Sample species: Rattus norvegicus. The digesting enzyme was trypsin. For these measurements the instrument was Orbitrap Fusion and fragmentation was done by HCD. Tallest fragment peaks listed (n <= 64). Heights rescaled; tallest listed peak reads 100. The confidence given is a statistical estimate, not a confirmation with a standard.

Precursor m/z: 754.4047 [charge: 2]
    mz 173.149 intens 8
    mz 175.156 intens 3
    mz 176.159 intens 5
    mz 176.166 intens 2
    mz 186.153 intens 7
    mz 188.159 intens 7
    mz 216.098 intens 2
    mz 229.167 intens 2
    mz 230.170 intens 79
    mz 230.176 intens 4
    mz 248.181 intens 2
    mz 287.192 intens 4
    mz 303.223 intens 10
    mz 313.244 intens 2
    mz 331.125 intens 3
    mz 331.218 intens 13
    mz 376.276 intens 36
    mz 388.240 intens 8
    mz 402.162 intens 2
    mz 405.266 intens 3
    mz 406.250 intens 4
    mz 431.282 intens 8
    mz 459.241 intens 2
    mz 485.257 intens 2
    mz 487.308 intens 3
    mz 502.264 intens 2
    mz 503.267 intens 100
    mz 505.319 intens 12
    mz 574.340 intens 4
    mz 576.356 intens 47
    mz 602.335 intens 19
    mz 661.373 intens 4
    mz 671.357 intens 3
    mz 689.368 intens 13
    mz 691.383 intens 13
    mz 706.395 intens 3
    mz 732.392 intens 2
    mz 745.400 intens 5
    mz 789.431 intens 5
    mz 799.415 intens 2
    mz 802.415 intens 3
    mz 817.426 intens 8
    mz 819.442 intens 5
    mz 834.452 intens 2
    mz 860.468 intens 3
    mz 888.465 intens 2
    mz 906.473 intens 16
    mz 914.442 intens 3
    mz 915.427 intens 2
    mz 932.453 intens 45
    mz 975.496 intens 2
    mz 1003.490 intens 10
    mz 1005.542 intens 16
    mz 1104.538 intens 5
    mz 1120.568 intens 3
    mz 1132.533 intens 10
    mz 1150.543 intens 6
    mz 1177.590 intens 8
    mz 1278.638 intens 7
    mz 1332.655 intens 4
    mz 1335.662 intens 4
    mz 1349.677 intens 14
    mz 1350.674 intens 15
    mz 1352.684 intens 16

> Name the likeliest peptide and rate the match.
1. (+229.16)-TGDVSQDAEK(+229.16), probability 0.99

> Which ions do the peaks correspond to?
y1 (376.276), y2 (505.319), y3 (576.356), y4 (691.383), y5 (819.442), y6 (906.473), y7 (1005.542), y8 (1120.568), y9 (1177.590), b1 (331.218), b2 (388.240), b3 (503.267), b4 (602.335), b5 (689.368), b6 (817.426), b7 (932.453), b8 (1003.490), b9 (1132.533), y2-H2O (487.308), y5-NH3 (802.415), y6-H2O (888.465), b3-H2O (485.257), b5-H2O (671.357), b6-H2O (799.415), b7-H2O (914.442), b7-NH3 (915.427), a1 (303.223), a4 (574.340), a5 (661.373), a6 (789.431), a8 (975.496), a9 (1104.538), parent-H2O^2 (745.400), internal SQ (216.098), internal SQD (331.125), internal SQDA (402.162), whole tag (230.170)

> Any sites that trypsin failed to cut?
Missed cleavages: none.

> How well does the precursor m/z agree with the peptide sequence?
We calculate m/z 754.4038, so the error is +1.1 ppm.

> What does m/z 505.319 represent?
You are looking at y2 at m/z 505.319, which corresponds to the last 2 residues (EK), charge 1+.

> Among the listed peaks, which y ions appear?
y1, y2, y3, y4, y5, y6, y7, y8 and y9.